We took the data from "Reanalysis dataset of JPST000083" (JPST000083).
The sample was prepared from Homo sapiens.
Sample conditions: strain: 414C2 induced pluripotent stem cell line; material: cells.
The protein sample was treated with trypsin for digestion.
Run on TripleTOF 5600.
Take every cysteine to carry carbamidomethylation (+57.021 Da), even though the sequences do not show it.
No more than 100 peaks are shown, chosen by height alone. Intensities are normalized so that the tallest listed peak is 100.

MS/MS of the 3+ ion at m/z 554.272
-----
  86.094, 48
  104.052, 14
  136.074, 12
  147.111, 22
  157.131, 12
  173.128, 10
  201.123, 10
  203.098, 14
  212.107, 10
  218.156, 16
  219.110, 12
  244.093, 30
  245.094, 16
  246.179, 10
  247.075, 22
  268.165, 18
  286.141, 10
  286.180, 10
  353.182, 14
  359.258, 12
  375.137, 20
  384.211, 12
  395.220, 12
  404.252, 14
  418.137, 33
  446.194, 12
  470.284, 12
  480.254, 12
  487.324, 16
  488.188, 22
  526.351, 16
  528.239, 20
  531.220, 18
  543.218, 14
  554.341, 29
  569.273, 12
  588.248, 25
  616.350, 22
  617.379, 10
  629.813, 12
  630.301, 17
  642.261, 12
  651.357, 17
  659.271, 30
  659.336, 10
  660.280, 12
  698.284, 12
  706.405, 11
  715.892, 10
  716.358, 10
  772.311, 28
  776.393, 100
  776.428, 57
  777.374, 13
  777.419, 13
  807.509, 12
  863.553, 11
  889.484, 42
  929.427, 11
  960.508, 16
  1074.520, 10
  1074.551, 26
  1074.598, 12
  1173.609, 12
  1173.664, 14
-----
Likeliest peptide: [+42.0106]-AMDQVNALCEQLVK (prob. 0.99)
Mods: acetylation on the N-terminus
Formula: C69H117N19O24S2
Monoisotopic mass: 1659.7960 Da
Intensity explained: 39%
Bonds covered: 11 of 13
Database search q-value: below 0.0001
Stretches of unproven order: A1-D3
Fragment annotation: y1 (147.111); y2 (246.179); y3 (359.258); y4 (487.324); y5 (616.350); y6 (776.393); y7 (889.484); y8 (960.508); y9 (1074.551); y10 (1173.609); y11(2+) (651.357); b4 (488.188); b7 (772.311); int CEQ (418.137); int LCEQ (531.220); imm L/I (86.094); imm M (104.052)